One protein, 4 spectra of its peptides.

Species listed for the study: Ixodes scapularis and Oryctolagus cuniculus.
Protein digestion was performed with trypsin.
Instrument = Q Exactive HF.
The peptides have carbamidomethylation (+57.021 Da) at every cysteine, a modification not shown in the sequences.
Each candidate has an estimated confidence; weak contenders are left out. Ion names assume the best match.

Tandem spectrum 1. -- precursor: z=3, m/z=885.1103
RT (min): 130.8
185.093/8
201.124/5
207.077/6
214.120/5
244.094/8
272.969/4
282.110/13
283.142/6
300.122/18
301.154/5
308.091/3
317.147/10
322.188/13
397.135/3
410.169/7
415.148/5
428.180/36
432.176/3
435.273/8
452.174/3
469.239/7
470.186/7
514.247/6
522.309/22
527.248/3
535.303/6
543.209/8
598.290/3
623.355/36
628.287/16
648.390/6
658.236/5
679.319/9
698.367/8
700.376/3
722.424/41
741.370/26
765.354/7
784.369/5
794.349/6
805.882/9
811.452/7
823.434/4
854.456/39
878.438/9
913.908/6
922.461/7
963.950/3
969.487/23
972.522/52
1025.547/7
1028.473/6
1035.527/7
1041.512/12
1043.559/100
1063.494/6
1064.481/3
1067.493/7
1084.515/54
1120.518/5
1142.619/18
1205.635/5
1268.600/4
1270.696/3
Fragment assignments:
| m/z | ion |
|---|---|
| 185.093 | internal-PS |
| 201.124 | internal-VT |
| 207.077 | b1 |
| 244.094 | internal-DQ |
| 282.110 | internal-DPS-H2O |
| 300.122 | internal-DPS |
| 322.188 | y2 |
| 415.148 | internal-DDPS |
| 428.180 | internal-PSDQ |
| 435.273 | y3 |
| 514.247 | b4 |
| 522.309 | y4 |
| 527.248 | internal-PSDQV |
| 598.290 | internal-PSDQVA |
| 623.355 | y5 |
| 628.287 | b5 |
| 722.424 | y6 |
| 741.370 | b6 |
| 805.882 | b14^2 |
| 854.456 | b7 |
| 969.487 | b8 |
| 972.522 | y8 |
| 1025.547 | y9-H2O |
| 1043.559 | y9 |
| 1067.493 | b9-NH3 |
| 1084.515 | b9 |
| 1142.619 | y10 |
| 1268.600 | b11 |
| 1270.696 | y11 |
Ranking:
1. (+43.01)-YIGHNIIDDPSDQVASYVTSLFR | 0.85
2. anything else | 0.15

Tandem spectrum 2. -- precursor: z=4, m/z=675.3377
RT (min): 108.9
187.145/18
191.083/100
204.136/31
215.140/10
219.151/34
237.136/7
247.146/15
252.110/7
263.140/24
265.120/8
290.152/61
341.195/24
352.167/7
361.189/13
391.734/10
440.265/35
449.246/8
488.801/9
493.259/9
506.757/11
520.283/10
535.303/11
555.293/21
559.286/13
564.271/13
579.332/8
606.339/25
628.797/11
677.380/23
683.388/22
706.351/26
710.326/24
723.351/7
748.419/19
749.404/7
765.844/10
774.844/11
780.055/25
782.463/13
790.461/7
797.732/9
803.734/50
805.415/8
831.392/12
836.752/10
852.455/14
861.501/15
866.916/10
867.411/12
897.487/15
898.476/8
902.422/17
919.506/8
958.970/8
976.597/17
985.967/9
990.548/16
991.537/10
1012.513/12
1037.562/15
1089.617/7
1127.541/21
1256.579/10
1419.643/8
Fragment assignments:
| m/z | ion |
|---|---|
| 191.083 | b1 |
| 204.136 | y2 |
| 237.136 | internal-VH |
| 252.110 | internal-NH |
| 290.152 | b2 |
| 341.195 | y3 |
| 361.189 | b3 |
| 391.734 | y7^2 |
| 440.265 | y4 |
| 449.246 | y8^2 |
| 506.757 | y9^2 |
| 555.293 | y5 |
| 564.271 | y10^2 |
| 628.797 | y11^2 |
| 683.388 | y6 |
| 710.326 | y12^2 |
| 723.351 | y19^3 |
| 765.844 | y13-H2O^2 |
| 774.844 | y13^2 |
| 780.055 | y21^3 |
| 782.463 | y7 |
| 803.734 | y22^3 |
| 831.392 | y14^2 |
| 836.752 | y23^3 |
| 866.916 | y15^2 |
| 867.411 | y15^2 isotope |
| 897.487 | y8 |
| 902.422 | y16^2 |
| 958.970 | y17^2 |
| 1012.513 | y9 |
| 1037.562 | b10 |
| 1127.541 | y10 |
| 1256.579 | y11 |
| 1419.643 | y12 |
Ranking:
1. (+43.01)-FVAGLNHLAALEYEDDDVKDVHGK | 0.90

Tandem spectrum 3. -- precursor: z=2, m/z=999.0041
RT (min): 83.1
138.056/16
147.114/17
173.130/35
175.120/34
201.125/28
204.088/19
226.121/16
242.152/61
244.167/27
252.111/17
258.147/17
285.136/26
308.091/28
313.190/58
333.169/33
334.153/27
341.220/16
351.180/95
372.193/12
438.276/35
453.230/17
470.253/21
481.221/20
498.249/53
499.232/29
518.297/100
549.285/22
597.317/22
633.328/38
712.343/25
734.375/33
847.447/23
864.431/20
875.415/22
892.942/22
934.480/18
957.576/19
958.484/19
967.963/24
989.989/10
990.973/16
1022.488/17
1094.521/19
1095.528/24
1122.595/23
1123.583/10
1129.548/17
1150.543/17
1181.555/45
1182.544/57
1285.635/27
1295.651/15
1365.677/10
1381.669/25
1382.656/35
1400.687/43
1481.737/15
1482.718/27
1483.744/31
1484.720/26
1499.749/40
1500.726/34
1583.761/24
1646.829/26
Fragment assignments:
| m/z | ion |
|---|---|
| 147.114 | y1 |
| 242.152 | internal-QL |
| 252.111 | internal-NH |
| 258.147 | y2-H2O |
| 285.136 | internal-HF |
| 333.169 | b3-H2O |
| 334.153 | b3-NH3 |
| 351.180 | b3 |
| 372.193 | internal-NKE |
| 470.253 | a4 |
| 481.221 | b4-NH3 |
| 498.249 | b4 |
| 499.232 | internal-HFVD |
| 518.297 | y4 |
| 597.317 | b5 |
| 633.328 | y5 |
| 712.343 | b6 |
| 734.375 | y6 |
| 847.447 | y7 |
| 875.415 | b7 |
| 958.484 | y8-NH3 |
| 989.989 | parent-H2O^2 |
| 1022.488 | b8 |
| 1122.595 | y9 |
| 1150.543 | b9 |
| 1285.635 | y10 |
| 1382.656 | y11-H2O |
| 1400.687 | y11 |
| 1481.737 | y12-H2O |
| 1482.718 | y12-NH3 |
| 1499.749 | y12 |
| 1646.829 | y13 |
Ranking:
1. VNHFVDYFQLTN(+0.98)NKEK | 0.90

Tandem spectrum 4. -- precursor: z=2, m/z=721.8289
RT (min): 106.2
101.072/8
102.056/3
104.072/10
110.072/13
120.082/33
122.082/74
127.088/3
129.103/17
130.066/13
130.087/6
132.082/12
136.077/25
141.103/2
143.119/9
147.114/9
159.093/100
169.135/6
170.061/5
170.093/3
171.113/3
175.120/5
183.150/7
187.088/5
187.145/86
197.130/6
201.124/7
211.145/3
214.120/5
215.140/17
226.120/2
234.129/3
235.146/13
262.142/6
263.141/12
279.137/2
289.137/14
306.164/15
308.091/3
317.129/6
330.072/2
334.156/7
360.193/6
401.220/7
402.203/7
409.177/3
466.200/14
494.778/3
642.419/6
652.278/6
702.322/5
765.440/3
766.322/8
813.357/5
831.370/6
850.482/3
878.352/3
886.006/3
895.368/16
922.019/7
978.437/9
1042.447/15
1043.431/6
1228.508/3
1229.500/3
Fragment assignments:
| m/z | ion |
|---|---|
| 102.056 | E immonium |
| 120.082 | F immonium |
| 129.103 | y1-H2O |
| 130.087 | y1-NH3 |
| 147.114 | y1 |
| 159.093 | W immonium |
| 187.145 | a2 |
| 197.130 | b2-H2O |
| 215.140 | b2 |
| 262.142 | y2 |
| 306.164 | internal-WF-CO |
| 334.156 | internal-WF |
| 401.220 | b3 |
| 402.203 | y4-CH4SO |
| 409.177 | y3 |
| 466.200 | y4 |
| 652.278 | y5 |
| 702.322 | y6-CH4SO |
| 766.322 | y6 |
| 831.370 | y7-CH4SO |
| 895.368 | y7 |
| 978.437 | y8-CH4SO |
| 1042.447 | y8 |
| 1228.508 | y9 |
| 1229.500 | y9 isotope |
Ranking:
1. TLWFENWGM(+15.99)DK | 0.99

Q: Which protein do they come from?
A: Hemelipoglycoprotein, putative (IscW_ISCW021709, B7Q406, Ixodes scapularis).